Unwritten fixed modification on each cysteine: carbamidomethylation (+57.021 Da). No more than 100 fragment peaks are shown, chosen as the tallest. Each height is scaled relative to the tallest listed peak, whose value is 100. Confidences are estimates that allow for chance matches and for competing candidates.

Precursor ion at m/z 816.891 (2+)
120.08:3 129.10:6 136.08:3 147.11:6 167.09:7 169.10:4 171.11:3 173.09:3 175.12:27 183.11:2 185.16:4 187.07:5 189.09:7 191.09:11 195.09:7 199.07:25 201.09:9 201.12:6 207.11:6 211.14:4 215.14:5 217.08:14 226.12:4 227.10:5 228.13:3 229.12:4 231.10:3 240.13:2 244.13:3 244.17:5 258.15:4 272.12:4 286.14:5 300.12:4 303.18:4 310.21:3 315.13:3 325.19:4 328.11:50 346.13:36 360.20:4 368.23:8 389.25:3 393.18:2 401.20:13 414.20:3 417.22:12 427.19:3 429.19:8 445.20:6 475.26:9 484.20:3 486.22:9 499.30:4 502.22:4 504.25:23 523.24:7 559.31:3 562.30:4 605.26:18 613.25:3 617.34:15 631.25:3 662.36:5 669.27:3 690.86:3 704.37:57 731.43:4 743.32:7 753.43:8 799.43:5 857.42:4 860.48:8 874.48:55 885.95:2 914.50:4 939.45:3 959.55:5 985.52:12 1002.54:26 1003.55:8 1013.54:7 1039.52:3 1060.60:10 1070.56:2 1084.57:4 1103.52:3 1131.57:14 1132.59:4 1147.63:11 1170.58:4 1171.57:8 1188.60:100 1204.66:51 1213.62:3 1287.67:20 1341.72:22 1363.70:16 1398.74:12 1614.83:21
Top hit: DTEVGEQGLSLSGGQR
Conf.: almost certain
Bond coverage: 13 of 15; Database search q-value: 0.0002; Protein's organism: Streptomyces rimosus
Identified fragments: int GL at 171.11 | y1 at 175.12 | int LS-H2O at 183.11 | int GE at 187.07 | a2 at 189.09 | b2-H2O at 199.07 | int LS at 201.12 | b2 at 217.08 | int EV at 229.12 | int TE at 231.10 | int GLS-H2O at 240.13 | int GLS at 258.15 | int EVG at 286.14 | y2 at 303.18 | int GEQ at 315.13 | b3-H2O at 328.11 | b3 at 346.13 | y3 at 360.20 | y4 at 417.22 | b4-H2O at 427.19 | b4 at 445.20 | b5-H2O at 484.20 | b5 at 502.22 | y5 at 504.25 | b6-H2O at 613.25 | y6 at 617.34 | b6 at 631.25 | y7 at 704.37 | y9 at 874.48 | y10 at 1002.54 | y11 at 1131.57 | y12-H2O at 1170.58 | y12-NH3 at 1171.57 | y12 at 1188.60 | y13 at 1287.67

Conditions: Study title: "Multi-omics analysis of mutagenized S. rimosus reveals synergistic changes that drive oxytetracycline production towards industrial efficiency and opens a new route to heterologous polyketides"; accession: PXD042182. The sample under study is from Streptomyces rimosus subsp. rimosus. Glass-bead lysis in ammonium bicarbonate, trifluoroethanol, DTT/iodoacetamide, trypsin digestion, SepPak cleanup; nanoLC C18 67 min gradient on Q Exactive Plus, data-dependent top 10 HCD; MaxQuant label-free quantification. Experimental condition: material: cells. Proteolytic enzyme: trypsin. Multiply charged fragments may be listed at their singly charged m/z, since the data were charge-deconvoluted.